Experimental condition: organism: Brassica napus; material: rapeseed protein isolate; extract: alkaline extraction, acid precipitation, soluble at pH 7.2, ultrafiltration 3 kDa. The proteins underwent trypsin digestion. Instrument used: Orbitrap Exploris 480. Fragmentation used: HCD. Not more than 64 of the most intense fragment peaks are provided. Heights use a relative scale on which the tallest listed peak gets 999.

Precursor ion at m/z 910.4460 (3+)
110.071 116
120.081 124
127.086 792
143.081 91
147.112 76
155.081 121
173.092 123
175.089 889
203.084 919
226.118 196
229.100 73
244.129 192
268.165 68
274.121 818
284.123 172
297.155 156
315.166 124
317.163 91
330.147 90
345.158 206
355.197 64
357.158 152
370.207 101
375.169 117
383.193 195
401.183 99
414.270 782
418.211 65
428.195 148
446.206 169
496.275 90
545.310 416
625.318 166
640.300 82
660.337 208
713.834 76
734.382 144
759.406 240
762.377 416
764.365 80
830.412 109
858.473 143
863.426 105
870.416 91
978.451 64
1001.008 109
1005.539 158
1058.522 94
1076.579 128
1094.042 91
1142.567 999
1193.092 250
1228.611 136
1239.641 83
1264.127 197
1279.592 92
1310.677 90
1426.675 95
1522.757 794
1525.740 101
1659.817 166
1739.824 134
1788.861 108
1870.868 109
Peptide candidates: {"AMAATPADVIEHPDAYAFVVDMPGIK": "confident"}
Formula: C123H189N29O37S2
Mass error: -2.9 ppm
Matched intensity: 83%
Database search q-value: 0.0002
Protein's organism: Brassica napus
Observed mass: 2728.316 Da
Annotation: Imm-H (110.071); Imm-F (120.081); PG-CO internal (127.086); AA internal (143.081); y_1 (147.112); PG internal (155.081); AT internal (173.092); a_2 (175.089); b_2 (203.084); AAT-H2O internal (226.118); MP internal (229.100); AAT internal (244.129); PGI internal (268.165); b_3 (274.121); PAD internal (284.123); a_4 (317.163); b_4 (345.158); MAAT internal (375.169); PADV internal (383.193); y_4 (414.270); a_5 (418.211); b_5-H2O (428.195); b_5 (446.206); PADVI internal (496.275); y_5 (545.310); PADVIE internal (625.318); y_6 (660.337); y_7 (759.406); y_15²⁺ (830.412); y_8 (858.473); y_18²⁺ (1001.008); y_9 (1005.539); y_19²⁺ (1058.522); y_10 (1076.579); y_20²⁺ (1094.042); y_21²⁺ (1142.567); y_22²⁺ (1193.092); y_23²⁺ (1228.611); y_11 (1239.641); y_24²⁺ (1264.127); y_12 (1310.677); y_14 (1522.757); y_15 (1659.817); y_16 (1788.861)